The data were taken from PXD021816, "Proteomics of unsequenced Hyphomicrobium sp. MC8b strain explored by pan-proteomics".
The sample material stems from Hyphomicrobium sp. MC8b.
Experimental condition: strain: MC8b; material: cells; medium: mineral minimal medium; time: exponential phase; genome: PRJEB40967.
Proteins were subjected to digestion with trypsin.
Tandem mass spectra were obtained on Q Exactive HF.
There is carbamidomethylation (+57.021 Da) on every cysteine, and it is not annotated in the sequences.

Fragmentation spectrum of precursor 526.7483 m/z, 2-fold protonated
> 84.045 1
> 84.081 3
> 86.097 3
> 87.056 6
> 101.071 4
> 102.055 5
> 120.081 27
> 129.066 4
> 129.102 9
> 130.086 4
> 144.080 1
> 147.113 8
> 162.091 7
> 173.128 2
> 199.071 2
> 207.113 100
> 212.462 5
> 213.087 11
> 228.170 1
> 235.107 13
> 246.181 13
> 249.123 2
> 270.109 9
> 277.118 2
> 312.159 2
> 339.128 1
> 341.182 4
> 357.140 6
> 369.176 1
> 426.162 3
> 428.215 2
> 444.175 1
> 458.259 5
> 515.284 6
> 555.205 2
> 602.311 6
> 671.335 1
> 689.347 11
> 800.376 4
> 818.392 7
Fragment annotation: 147.113 y1 | 246.181 y2 | 458.259 y4 | 515.284 y5 | 602.311 y6 | 689.347 y7 | 818.392 y8 | 235.107 b2 | 129.102 y1-H2O | 130.086 y1-NH3 | 228.170 y2-H2O | 671.335 y7-H2O | 800.376 y8-H2O | 207.113 a2 | 213.087 int PD | 249.123 int FE-CO | 270.109 int GPD | 277.118 int FE | 357.140 int SGPD | 369.176 int GPDV | 84.045 immonium E-H2O | 84.081 immonium K-NH3 | 102.055 immonium E | 120.081 immonium F
Peptide: SFESSGPDVK, 99%
Mods: none
Chemical formula: C45H69N11O18
Backbone bonds with an ion: 7 of 9
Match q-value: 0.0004
Protein: DUF4167 domain-containing protein (HYPDE_41738, N0BIS3)
Neutral mass: 1051.482 Da
Residues the ladder does not order: S1-F2, P7-D8